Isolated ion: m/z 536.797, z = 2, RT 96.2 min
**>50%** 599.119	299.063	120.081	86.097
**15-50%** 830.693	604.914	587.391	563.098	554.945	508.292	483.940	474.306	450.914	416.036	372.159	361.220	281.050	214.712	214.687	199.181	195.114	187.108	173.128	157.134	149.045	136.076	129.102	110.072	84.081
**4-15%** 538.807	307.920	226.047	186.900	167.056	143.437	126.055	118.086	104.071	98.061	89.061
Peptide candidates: {"(pyro)-QLM(ox)NLIRSV": 0.99}
PTMs: cyclisation to pyroglutamate on the N-terminus and oxidation on M3
Monoisotopic mass: 1071.5747 Da
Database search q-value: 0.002
Protein: Immediate early response 3-interacting protein 1 (IER3IP1, Q9Y5U9)
Position in protein: 51-59
Organism: Homo sapiens
Fragment matches: 118.086 y1, 361.220 y3, 474.306 y4, 587.391 y5, 372.159 b3, 187.108 y2-18, 86.097 immonium L/I

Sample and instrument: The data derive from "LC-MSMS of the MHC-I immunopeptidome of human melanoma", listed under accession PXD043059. The sample was prepared from Homo sapiens. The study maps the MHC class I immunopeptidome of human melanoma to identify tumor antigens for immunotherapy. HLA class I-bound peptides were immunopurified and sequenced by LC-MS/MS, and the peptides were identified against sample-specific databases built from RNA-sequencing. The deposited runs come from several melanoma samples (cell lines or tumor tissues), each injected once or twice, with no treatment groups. Experimental condition: extract: MHC class I immunoprecipitated peptides. No protease was used to prepare these peptides. Measurements were performed with orbitrap as the instrument.